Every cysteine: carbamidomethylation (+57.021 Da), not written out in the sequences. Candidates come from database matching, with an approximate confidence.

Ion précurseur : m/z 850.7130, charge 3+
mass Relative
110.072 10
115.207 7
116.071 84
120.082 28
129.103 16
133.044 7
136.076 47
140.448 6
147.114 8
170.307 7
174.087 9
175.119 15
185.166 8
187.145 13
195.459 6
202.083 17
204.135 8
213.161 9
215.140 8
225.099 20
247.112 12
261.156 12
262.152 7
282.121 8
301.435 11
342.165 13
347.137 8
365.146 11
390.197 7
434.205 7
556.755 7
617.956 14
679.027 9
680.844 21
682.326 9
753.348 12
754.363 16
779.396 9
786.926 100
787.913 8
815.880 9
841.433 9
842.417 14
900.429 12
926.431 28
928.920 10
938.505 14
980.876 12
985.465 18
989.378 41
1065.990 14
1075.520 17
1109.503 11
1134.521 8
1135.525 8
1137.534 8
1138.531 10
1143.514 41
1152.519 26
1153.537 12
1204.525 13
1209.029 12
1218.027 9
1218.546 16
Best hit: SHGIGTEAFTETDQRPELCSSMP
Match confidence: 99%
PTMs: only the fixed ones | Chemical formula: C105H164N30O40S2 | Calculated monoisotopic mass: 2549.1163 Da | Cleavages seen: 11 of 22 | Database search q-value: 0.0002 | From protein: Apolipoprotein Da, duplicate 2 isoform X1 (apoda.2, A0AC58GAP7) | Residues: 167-189 | Species: Danio rerio | Observed mass: 2549.117 Da | Residues whose order the peaks leave open: S1-H2, I4-E7, T10-D13, Q14-R15, P16-E17, C19-S21
Annotation:
- y1, 116.071
- y2, 247.112
- y10, 1204.525
- b2, 225.099
- b3, 282.121
- b7, 682.326
- b8, 753.348
- b9, 900.429
- b15^2, 815.880
- b17^2, 928.920
- b18^2, 985.465
- b21^2, 1152.519
- b22^2, 1218.027
- b11-18^2, 556.755
- b21-18^2, 1143.514
- b22-18^2, 1209.029
- imm H, 110.072
- imm F, 120.082
- imm C(cam), 133.044

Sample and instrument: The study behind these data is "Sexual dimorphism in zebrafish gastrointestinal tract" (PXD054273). This sample is of Danio rerio origin. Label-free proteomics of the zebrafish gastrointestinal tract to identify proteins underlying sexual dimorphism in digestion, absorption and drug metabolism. Recorded for this sample: material: gastrointestinal tract. The protease used was trypsin. Precursors were fragmented using HCD; instrument: Q Exactive HF.